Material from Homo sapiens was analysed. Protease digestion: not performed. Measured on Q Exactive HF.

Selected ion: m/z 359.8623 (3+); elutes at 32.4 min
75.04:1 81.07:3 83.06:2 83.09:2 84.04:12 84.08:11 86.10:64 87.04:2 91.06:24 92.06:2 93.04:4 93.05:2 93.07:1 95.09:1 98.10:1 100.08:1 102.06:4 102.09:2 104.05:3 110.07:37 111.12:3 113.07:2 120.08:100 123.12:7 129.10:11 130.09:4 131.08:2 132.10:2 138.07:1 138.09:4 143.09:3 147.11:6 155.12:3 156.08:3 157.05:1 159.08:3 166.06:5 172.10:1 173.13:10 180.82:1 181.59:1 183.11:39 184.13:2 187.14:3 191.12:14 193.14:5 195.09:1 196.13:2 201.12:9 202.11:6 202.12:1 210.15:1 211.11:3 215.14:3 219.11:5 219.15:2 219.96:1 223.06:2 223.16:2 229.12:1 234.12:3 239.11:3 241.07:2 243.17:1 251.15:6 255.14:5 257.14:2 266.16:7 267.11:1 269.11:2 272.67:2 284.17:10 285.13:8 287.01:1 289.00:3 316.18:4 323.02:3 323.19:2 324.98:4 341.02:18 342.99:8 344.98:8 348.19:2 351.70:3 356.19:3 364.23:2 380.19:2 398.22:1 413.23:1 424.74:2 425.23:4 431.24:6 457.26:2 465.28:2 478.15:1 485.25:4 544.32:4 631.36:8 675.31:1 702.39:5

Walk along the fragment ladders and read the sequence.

The precursor sits at m/z 359.8623 with charge 3+, so the neutral mass is 1076.565 Da.

y series, C-terminal end first, starting from the mass of water plus a proton (19.018):
y1 147.11: +128.09 = K
y2 284.17: +137.06 = H
y3 431.24: +147.07 = F
y4 544.32: +113.08 = L/I
y5 631.36: +87.04 = S
y6 702.39: +71.03 = A
Last y ion to MH+: 375.18 = an unread stretch

Reading, N- to C-terminus: (375.18 Da)ASLFHK (unresolved stretches are given as masses). Leu and Ile weigh the same, so both are written L.

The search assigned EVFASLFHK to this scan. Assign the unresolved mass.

The gap of 375.18 is EVF, calculated 375.179.
Calculated mass 1076.565 Da; observed 1076.565 Da.

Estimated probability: 99%
Fragment ions: 120.08 Imm-F | 86.10 Imm-L/I | 110.07 Imm-H | 191.12 FA-CO internal | 84.04 Imm-E-H2O | 84.08 Imm-K-NH3 | 129.10 y1-H2O+ | 284.17 y2+ | 201.12 a2+ | 631.36 y5+ | 285.13 FH internal | 266.16 y2-H2O+ | 147.11 y1+ | 431.24 y3+ | 219.11 FA internal | 702.39 y6+ | 102.06 a1+ | 485.25 SLFH internal | 425.23 y7++ | 316.18 y5++ | 544.32 y4+ | 130.09 y1-NH3+ | 211.11 b2-H2O+ | 351.70 y6++ | 159.08 AS internal | 131.08 AS-CO internal | 257.14 FH-CO internal | 272.67 y4++ | 348.19 a3+ | 398.22 LFH internal | 413.23 y3-H2O+ | 229.12 b2+